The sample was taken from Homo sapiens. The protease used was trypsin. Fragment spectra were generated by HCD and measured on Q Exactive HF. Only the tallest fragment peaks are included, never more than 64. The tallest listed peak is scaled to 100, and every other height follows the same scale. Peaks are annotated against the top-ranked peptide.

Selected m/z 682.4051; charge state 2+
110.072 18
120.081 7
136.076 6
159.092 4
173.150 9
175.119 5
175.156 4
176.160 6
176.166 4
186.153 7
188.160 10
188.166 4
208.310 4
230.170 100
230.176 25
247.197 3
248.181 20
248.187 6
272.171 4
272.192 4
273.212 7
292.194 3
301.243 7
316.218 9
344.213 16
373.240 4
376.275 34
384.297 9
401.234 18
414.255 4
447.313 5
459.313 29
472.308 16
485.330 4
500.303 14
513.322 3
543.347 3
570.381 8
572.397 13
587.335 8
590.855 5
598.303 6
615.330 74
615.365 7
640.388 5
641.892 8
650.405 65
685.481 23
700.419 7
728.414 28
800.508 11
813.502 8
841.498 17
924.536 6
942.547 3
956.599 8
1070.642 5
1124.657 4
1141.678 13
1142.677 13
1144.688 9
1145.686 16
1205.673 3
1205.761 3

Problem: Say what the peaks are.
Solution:
y1 +K(tmt): 376.275
b1 +(tmt)-N: 344.213
b2 +G: 401.234
b3 +V: 500.303
b4 +D: 615.330
b5 +L: 728.414
b6 +L: 841.498
y2-CH4SO: 459.313
y3-CH4SO: 572.397
y4-CH4SO: 685.481
y5-CH4SO: 800.508
y7-CH4SO: 956.599
b4-NH3: 598.303
b7-CH4SO: 924.536
a1: 316.218
a2: 373.240
a3: 472.308
a4: 587.335
a5: 700.419
a6: 813.502
precursor-CH4SO++: 650.405
cleaved tag: 230.170

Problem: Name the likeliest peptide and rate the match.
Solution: (tmt)-NGVDLLM(ox)K(tmt) (confident)

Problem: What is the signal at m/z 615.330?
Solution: The m/z 615.330 peak is b4, meaning the first 4 residues (NGVD), charge 1+.

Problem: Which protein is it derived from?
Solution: Actin-related protein 2/3 complex subunit 5-like protein (ARPC5L, Q9BPX5), residues 103 to 110; it is shared, with other genes numbering 1.